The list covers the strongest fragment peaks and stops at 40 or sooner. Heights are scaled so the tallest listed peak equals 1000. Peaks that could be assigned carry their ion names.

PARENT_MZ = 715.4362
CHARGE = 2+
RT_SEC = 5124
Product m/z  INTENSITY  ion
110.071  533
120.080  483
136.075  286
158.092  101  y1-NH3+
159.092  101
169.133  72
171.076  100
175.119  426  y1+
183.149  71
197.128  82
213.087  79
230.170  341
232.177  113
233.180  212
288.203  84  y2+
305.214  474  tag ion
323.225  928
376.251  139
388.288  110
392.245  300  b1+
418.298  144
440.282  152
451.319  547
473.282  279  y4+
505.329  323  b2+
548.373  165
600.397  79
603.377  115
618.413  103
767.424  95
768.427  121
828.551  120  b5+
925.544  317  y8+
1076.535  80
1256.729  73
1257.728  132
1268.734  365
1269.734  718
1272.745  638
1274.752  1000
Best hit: [TMTpro]-SLPLLEGQIR
Confidence: secure, 99%
Mass error: -3.3 ppm; Bonds covered: 6 of 9; Protein match: Interferon-induced GTP-binding protein Mx2 (MX2, P20592); Location: 385-394; Species: Homo sapiens; Observed mass: 1428.858 Da; Order not shown by the fragments: P3-L5, G7-Q8

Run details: This one is from Homo sapiens. Digestion of the proteins employed trypsin. Instrument used: Orbitrap Exploris 480. Fragmentation used: HCD.